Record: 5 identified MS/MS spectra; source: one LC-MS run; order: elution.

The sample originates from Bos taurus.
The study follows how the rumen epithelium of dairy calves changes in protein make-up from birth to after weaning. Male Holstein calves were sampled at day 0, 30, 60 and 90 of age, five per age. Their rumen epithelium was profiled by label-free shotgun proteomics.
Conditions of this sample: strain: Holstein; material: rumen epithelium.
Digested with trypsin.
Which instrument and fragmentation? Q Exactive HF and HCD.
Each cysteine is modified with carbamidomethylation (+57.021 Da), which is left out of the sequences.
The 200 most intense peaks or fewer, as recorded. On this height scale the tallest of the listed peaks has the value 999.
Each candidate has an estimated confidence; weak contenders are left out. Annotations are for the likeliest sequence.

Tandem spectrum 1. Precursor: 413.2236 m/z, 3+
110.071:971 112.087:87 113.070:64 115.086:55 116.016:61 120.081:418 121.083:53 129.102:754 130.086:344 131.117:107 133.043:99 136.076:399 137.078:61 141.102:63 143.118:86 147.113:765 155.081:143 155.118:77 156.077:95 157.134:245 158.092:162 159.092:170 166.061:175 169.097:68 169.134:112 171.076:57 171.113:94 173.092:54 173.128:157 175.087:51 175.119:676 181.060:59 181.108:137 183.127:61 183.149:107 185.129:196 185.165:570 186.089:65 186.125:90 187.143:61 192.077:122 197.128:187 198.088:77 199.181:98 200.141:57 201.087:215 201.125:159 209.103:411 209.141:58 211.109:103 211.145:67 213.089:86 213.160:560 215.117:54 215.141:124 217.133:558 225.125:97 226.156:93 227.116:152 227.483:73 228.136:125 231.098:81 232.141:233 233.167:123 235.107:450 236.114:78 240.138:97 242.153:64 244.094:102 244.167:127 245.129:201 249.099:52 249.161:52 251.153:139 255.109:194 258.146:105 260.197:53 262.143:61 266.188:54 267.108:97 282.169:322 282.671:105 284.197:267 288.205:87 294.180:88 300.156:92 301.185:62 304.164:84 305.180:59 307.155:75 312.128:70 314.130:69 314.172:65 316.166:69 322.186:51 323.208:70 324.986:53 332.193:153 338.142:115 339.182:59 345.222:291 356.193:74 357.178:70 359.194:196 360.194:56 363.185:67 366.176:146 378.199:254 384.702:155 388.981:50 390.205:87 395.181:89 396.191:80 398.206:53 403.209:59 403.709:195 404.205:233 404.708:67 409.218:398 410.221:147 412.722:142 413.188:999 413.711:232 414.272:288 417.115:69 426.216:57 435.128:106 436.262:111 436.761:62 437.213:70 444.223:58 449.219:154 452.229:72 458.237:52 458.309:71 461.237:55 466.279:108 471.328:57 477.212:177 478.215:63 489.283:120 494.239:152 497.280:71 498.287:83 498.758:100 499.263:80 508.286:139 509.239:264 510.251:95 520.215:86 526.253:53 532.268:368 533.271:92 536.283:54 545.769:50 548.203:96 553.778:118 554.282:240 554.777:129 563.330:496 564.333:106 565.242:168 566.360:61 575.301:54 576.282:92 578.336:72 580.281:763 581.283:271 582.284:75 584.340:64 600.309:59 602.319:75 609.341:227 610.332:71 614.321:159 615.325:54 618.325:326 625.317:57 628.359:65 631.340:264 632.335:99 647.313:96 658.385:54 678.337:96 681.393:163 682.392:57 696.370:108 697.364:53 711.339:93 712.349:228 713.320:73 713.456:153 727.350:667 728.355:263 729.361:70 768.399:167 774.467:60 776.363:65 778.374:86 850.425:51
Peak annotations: {"147.113": "y1", "332.193": "y3", "461.237": "y4", "532.268": "y5", "631.340": "y6", "768.399": "y7", "384.702": "y7 2+", "498.758": "y9 2+", "242.153": "b2", "357.178": "b3", "304.164": "b5 2+", "129.102": "y1-H2O", "130.086": "y1-NH3", "258.146": "y2-NH3", "553.778": "y10-H2O 2+", "225.125": "b2-NH3", "110.071": "immonium H", "499.263": "y9 2+ isotope", "533.271": "y5 isotope"}
Peptide: LQDLHVAEGQK
P(correct): 99%
Theoretical neutral mass: 1236.6463 Da
Intensity explained: 16%
Protein: Myosin light chain kinase, smooth muscle (MYLK, Q28824)

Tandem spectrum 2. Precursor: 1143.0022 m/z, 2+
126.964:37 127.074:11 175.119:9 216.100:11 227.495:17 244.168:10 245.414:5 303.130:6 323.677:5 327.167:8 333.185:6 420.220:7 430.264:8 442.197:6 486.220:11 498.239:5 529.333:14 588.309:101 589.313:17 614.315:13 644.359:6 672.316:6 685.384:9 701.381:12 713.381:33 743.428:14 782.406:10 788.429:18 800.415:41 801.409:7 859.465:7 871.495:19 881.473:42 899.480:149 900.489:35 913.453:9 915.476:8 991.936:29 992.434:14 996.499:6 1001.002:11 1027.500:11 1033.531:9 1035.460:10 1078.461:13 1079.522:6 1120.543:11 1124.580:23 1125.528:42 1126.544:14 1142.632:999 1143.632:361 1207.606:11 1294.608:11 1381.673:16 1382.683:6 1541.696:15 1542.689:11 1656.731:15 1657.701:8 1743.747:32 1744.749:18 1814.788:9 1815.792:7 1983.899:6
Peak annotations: {"175.119": "y1", "333.185": "y3", "420.220": "y4", "588.309": "y6", "701.381": "y7", "788.429": "y8", "859.465": "y9", "1033.531": "y11", "1120.543": "y12", "1207.606": "y13", "1294.608": "y14", "1381.673": "y15", "1541.696": "y16", "1656.731": "y17", "1743.747": "y18", "1814.788": "y19", "991.936": "y21 2+", "1035.460": "y22 2+", "216.100": "b2", "303.130": "b3", "327.167": "int SPAA", "442.197": "int PAASD", "589.313": "y6 isotope", "992.434": "y21 2+ isotope", "1382.683": "y15 isotope", "1542.689": "y16 isotope", "1744.749": "y18 isotope", "1815.792": "y19 isotope"}
Peptide: SQSPAASDCSSSSSSASLPASTGR
P(correct): 99%
Theoretical neutral mass: 2283.9873 Da
Intensity explained: 18%
Protein: BAG family molecular chaperone regulator 3 (BAG3, F1MIU2)

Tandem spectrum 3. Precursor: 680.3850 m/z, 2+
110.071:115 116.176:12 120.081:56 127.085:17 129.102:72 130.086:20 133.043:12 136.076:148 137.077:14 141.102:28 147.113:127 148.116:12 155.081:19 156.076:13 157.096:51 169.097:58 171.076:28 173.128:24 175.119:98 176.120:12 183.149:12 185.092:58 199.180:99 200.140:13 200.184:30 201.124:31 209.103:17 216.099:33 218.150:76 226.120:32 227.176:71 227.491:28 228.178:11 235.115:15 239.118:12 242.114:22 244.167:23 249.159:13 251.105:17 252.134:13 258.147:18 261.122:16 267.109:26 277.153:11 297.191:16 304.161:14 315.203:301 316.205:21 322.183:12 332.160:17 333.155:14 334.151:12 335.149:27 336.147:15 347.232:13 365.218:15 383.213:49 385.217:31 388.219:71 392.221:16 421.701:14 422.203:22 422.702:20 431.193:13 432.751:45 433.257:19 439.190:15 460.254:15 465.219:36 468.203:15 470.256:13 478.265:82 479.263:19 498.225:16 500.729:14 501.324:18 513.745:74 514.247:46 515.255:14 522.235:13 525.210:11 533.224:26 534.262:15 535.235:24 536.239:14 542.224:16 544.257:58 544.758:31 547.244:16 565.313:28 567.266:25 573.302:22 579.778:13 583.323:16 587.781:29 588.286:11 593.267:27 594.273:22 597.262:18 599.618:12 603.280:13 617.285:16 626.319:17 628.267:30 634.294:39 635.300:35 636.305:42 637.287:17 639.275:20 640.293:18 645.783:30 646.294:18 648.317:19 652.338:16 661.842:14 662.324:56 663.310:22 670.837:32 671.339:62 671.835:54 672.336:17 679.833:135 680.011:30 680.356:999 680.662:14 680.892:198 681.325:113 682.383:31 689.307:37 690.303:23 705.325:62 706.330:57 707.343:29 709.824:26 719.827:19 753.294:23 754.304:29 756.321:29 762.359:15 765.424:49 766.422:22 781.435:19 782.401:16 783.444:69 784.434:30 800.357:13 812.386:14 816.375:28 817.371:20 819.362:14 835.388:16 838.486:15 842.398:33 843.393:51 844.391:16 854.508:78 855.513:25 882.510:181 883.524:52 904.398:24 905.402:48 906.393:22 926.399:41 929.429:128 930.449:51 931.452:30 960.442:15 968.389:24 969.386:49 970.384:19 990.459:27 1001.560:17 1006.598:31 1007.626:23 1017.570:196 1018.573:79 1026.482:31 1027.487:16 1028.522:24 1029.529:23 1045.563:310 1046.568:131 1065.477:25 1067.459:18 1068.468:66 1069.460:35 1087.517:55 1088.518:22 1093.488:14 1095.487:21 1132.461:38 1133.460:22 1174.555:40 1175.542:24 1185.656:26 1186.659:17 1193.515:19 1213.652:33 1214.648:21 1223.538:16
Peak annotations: {"147.113": "y1", "218.150": "y2", "315.203": "y3", "478.265": "y4", "385.217": "b3", "583.323": "b5", "682.383": "b6", "783.444": "b7", "392.221": "b7 2+", "882.510": "b8", "1045.563": "b9", "1213.652": "b11", "129.102": "y1-H2O", "130.086": "y1-NH3", "200.140": "y2-H2O", "201.124": "y2-NH3", "297.191": "y3-H2O", "460.254": "y4-H2O", "1185.656": "y11-H2O", "565.313": "b5-H2O", "765.424": "b7-H2O", "383.213": "b7-H2O 2+", "432.751": "b8-H2O 2+", "1028.522": "b9-NH3", "854.508": "a8", "1017.570": "a9", "332.160": "int YPA", "136.076": "immonium Y", "137.077": "immonium Y isotope", "148.116": "y1 isotope", "316.205": "y3 isotope", "766.422": "b7-H2O isotope", "855.513": "a8 isotope", "1018.573": "a9 isotope", "1029.529": "b9-NH3 isotope", "1046.568": "b9 isotope", "1186.659": "y11-H2O isotope", "1214.648": "b11 isotope"}
Peptide: RVEPTVTVYPAK
P(correct): 99%
Theoretical neutral mass: 1358.7558 Da
Intensity explained: 30%

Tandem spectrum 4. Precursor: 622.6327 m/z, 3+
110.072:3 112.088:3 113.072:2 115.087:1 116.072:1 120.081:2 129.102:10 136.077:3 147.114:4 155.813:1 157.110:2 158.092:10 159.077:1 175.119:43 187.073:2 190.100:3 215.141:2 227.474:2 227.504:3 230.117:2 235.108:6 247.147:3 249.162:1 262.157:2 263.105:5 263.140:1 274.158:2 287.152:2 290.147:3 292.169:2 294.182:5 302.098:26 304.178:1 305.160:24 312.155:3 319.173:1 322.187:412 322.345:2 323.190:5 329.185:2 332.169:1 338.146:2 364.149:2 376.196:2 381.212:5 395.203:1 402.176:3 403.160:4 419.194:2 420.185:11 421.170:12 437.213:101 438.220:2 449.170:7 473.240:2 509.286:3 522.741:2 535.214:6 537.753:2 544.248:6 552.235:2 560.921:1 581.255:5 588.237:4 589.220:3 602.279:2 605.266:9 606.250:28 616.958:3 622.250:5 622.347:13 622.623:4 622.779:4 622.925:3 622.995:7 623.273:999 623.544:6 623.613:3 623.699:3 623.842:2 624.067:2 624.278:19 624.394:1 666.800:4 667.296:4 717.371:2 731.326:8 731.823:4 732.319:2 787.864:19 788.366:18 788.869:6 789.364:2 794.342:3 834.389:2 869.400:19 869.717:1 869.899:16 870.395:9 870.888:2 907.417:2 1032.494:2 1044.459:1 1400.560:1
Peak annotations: {"175.119": "y1", "290.147": "y2", "419.194": "y3", "473.240": "y7 2+", "537.753": "y8 2+", "602.279": "y9 2+", "666.800": "y10 2+", "731.326": "y11 2+", "787.864": "y12 2+", "869.400": "y13 2+", "292.169": "b2", "332.169": "b5 2+", "157.110": "y1-H2O", "158.092": "y1-NH3", "274.158": "b2-H2O", "616.958": "precursor-NH3 3+", "112.088": "immonium R-NH3", "136.077": "immonium Y", "667.296": "y10 2+ isotope", "731.823": "y11 2+ isotope", "732.319": "y11 2+ 2nd isotope", "788.366": "y12 2+ isotope", "788.869": "y12 2+ 2nd isotope", "789.364": "y12 2+ 3rd isotope", "869.899": "y13 2+ isotope", "870.395": "y13 2+ 2nd isotope"}
Peptide: KYLEEEELQREEDR
P(correct): 90%
Theoretical neutral mass: 1864.8803 Da
Intensity explained: 9%
Protein: Trichohyalin (TCHH, A0A3Q1LZM5)

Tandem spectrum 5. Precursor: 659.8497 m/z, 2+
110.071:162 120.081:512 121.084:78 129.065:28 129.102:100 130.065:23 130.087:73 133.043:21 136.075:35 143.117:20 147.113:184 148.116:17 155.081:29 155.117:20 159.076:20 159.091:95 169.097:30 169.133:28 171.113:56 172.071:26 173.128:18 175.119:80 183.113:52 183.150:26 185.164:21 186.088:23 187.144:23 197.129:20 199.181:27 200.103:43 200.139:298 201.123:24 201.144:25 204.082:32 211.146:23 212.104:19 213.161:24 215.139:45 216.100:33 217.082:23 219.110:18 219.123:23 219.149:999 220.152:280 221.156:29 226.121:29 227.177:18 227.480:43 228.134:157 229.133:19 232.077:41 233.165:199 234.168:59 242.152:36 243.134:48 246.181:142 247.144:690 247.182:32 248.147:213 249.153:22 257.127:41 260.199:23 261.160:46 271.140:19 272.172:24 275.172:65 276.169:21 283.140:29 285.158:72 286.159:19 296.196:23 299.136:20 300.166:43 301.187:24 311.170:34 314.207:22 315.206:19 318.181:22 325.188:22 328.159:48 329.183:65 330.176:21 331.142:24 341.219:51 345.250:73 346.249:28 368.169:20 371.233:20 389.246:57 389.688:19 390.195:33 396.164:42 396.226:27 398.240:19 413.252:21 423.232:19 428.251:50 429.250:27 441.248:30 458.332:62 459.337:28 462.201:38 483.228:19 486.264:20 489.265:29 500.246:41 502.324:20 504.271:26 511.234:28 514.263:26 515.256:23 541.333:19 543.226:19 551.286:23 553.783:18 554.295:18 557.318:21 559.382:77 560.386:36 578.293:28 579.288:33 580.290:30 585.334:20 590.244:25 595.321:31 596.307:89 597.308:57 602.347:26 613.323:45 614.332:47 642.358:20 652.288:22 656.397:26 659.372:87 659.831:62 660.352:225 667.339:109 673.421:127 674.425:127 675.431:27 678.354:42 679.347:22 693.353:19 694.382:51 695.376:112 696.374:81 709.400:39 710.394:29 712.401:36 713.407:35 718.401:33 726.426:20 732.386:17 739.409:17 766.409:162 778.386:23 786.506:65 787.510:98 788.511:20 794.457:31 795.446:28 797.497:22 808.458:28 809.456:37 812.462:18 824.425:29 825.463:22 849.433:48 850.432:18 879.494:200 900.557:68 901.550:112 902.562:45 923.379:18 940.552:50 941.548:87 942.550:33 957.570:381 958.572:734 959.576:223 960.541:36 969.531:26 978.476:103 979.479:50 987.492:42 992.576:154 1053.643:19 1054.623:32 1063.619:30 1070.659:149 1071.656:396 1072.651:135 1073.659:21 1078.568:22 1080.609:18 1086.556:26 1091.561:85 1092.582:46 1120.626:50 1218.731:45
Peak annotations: {"147.113": "y1", "260.199": "y2", "389.246": "y3", "502.324": "y4", "718.401": "y6", "849.433": "y7", "978.476": "y8", "1091.561": "y9", "228.134": "b2", "341.219": "b3", "129.102": "y1-H2O", "130.087": "y1-NH3", "371.233": "y3-H2O", "614.332": "y5-NH3", "200.139": "a2", "148.116": "y1 isotope", "201.144": "a2 isotope", "850.432": "y7 isotope", "979.479": "y8 isotope"}
Peptide: NLIEMSELEIK
P(correct): 90%
Theoretical neutral mass: 1317.6850 Da
Intensity explained: 11%
Probably co-isolated: VFIGNLNTLVVK, charge 2, m/z 658.90; its peaks: y2 246.181, b2 247.144, y3 345.250, y4 458.332, y5 559.382, y6 673.421, y7 786.506, y9 957.570, y10 1070.659